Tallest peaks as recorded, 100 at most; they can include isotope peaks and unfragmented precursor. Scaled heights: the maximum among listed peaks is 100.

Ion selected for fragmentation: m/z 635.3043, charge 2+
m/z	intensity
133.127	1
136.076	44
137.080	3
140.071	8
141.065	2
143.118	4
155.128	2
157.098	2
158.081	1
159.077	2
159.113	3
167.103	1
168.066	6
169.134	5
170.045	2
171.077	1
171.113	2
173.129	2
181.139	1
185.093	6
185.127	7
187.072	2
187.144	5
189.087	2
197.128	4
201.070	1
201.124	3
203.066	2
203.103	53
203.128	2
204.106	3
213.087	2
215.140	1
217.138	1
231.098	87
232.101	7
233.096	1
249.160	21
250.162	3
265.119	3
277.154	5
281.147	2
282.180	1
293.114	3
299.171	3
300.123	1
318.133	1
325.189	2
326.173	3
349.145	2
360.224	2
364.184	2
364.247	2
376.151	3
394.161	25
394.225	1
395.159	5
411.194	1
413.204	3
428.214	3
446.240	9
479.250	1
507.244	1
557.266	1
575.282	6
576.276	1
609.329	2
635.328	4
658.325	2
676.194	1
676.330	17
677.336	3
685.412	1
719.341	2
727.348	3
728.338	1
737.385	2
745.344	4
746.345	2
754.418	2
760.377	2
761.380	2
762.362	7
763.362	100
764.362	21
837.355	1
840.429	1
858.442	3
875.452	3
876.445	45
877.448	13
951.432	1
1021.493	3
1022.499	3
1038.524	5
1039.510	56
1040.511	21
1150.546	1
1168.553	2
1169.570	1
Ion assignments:
185.127: y1 +R[Label:13C(6)15N(4)]
299.171: y2 +N
446.240: y3 +F
575.282: y4 +E
676.330: y5 +T
763.362: y6 +S
876.445: y7 +I
1039.510: y8 +Y
1168.553: y9 +E
231.098: b2 +TE
394.161: b3 +Y
507.244: b4 +I
557.266: y4-H2O
658.325: y5-H2O
858.442: y7-H2O
1021.493: y8-H2O
1150.546: y9-H2O
213.087: b2-H2O
376.151: b3-H2O
203.103: a2
479.250: a4
171.077: ST-H2O internal
173.129: IS-CO internal
189.087: ST internal
201.124: IS internal
249.160: YI-CO internal
265.119: EY-CO internal
277.154: YI internal
293.114: EY internal
136.076: imm(Y)
137.080: imm(Y) iso1
204.106: a2 iso1
232.101: b2 iso1
250.162: YI-CO internal iso1
677.336: y5 iso1
764.362: y6 iso1
877.448: y7 iso1
1022.499: y8-H2O iso1
1040.511: y8 iso1
Best hit: TEYISTEFNR[Label:13C(6)15N(4)] [very strong]
Modifications: a heavy SILAC label on R10
Chemical formula: C49[13C]6H82N10[15N]4O20
Mass error: +2.2 ppm
Bonds covered: 9 of 9
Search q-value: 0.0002
Protein match: RNA polymerase II-associated factor 1 homolog (PAF1, Q8N7H5)
Position in protein: 134-143
Observed mass: 1268.594 Da
Order not fixed by the main ion series: none

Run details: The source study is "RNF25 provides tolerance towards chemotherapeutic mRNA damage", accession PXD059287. The biological material was derived from Homo sapiens. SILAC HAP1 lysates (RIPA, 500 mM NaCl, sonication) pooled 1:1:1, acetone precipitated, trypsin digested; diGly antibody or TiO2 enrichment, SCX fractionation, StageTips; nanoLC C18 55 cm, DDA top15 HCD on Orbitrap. Experimental condition: strain: HAP1; material: cells; dose: 5 µM; time: 4 hours; extract: diGly (ubiquitin remnant) peptide enrichment. Proteins were cut into peptides with trypsin. Precursors were fragmented using HCD; instrument: Q Exactive Plus.